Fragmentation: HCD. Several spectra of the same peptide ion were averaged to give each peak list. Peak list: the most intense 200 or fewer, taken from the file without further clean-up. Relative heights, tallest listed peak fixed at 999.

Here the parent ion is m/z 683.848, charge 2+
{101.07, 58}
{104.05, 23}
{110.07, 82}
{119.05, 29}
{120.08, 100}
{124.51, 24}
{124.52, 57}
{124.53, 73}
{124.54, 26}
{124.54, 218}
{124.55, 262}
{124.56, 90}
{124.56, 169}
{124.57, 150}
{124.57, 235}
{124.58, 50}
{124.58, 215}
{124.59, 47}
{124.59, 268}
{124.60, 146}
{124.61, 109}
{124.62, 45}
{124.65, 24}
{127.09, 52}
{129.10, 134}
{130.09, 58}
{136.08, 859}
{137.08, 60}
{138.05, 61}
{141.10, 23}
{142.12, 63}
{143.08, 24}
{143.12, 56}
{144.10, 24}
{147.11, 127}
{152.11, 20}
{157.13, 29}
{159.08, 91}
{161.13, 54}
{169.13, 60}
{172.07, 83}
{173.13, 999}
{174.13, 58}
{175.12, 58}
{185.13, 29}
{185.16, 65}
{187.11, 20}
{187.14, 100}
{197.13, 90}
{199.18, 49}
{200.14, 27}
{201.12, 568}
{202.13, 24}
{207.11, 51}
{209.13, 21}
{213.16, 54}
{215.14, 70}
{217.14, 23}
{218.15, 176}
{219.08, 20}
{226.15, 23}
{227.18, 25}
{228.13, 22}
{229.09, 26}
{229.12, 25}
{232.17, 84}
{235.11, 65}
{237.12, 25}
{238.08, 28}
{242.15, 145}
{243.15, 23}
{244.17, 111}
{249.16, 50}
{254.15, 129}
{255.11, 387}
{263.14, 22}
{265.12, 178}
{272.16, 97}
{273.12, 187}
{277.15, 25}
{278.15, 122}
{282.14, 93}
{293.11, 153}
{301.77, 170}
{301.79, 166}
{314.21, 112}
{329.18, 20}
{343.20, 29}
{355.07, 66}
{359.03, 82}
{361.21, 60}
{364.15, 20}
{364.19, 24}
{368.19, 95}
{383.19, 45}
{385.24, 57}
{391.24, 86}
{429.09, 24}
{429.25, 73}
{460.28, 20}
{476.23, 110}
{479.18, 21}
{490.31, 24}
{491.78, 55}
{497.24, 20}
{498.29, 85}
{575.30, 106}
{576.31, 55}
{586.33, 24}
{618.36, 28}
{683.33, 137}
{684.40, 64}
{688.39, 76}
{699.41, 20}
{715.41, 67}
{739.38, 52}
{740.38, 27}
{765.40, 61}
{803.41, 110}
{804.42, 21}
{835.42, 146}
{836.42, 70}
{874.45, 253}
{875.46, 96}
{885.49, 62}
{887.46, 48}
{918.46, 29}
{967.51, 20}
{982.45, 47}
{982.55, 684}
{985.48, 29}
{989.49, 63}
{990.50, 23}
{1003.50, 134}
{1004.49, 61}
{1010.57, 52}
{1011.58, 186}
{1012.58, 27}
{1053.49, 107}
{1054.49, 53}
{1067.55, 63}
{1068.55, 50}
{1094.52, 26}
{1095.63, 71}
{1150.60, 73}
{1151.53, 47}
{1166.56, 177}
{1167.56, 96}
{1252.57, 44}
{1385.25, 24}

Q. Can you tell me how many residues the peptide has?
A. 13 residues in total.

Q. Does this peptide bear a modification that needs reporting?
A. Yes, the following: oxidation on M5 and carbamidomethylation on C7.

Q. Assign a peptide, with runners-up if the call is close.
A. SLLAM[Oxidation]GC[Carbamidomethyl]GAVLMK
Confidence: 99%

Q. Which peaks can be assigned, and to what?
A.
104.05: M immonium
129.10: y1-H2O
130.09: y1-NH3
147.11: y1
173.13: a2
174.13: a2 13C
201.12: b2
202.13: b2 13C
228.13: int(GAV)
278.15: y2
314.21: b3
385.24: b4
391.24: y3
490.31: y4
618.36: y6
835.42: y8
836.42: y8 13C
918.46: y9-CH4SO
982.45: y9
989.49: y10-CH4SO
990.50: y10-CH4SO 13C
1053.49: y10
1054.49: y10 13C

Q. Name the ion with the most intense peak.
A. m/z 173.13 is a2: the first 2 residues (SL), charge 1+, minus CO.